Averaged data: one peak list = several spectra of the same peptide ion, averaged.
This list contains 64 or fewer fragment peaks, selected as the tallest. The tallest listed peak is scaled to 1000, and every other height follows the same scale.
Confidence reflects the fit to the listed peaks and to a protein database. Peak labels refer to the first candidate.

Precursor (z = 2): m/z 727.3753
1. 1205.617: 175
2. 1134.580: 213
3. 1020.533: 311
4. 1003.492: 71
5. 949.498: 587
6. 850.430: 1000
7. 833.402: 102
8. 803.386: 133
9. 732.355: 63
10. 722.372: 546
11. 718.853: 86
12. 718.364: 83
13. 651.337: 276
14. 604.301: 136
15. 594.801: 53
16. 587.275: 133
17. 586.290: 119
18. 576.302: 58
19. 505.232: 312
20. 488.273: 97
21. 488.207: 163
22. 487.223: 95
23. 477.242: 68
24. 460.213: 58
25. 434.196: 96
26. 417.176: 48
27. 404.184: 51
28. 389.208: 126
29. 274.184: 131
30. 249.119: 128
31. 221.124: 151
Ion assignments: 274.184 (y2), 389.208 (y3), 488.273 (y4), 651.337 (y5), 722.372 (y6), 850.430 (y7), 949.498 (y8), 1020.533 (y9), 1134.580 (y10), 1205.617 (y11), 249.119 (b2), 434.196 (b4), 505.232 (b5), 604.301 (b6), 732.355 (b7), 803.386 (b8), 833.402 (y7-NH3), 1003.492 (y9-NH3), 594.801 (y11-NH3++), 417.176 (b4-NH3), 487.223 (b5-H2O), 488.207 (b5-NH3), 586.290 (b6-H2O), 587.275 (b6-NH3), 221.124 (a2), 477.242 (a5), 576.302 (a6), 718.364 (prec-H2O++), 718.853 (prec-NH3++), 404.184 (FANA internal)
Match: TFANAVQAYVDVR
Assignment confidence: near certain, 99%
Modified residues: none; Matched intensity: 99%; Residues whose order the peaks leave open: T1-F2, V12-R13

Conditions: The material is from Zea mays. The fragmentation method was CID.